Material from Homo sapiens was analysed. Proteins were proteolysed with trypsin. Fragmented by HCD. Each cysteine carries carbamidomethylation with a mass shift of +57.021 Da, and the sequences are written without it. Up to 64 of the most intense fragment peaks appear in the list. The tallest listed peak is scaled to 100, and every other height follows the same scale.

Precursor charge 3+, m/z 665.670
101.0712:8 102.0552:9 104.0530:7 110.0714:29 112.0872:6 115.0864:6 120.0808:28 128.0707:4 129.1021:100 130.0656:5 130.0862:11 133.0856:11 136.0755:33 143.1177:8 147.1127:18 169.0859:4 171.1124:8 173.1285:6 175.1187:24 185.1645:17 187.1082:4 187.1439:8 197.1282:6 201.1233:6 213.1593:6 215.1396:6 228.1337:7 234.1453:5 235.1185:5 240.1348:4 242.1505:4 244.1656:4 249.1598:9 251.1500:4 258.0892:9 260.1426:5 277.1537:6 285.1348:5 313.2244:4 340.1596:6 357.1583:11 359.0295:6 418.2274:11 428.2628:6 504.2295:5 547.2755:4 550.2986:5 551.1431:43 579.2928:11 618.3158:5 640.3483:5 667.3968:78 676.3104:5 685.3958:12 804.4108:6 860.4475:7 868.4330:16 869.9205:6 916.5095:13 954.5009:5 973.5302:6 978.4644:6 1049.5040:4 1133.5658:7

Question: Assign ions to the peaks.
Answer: 102.0552 = imm(E), 104.0530 = imm(M), 120.0808 = imm(F), 129.1021 = y1-H2O+, 130.0862 = y1-NH3+, 147.1127 = y1+, 234.1453 = y2+, 260.1426 = b2+, 418.2274 = y4+, 547.2755 = y5+, 579.2928 = y15+++, 676.3104 = y6+, 804.4108 = y7+, 868.4330 = y15++, 1133.5658 = y10+

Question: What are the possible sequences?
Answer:
- KMPCVFVTEVKEEPSSK (very high)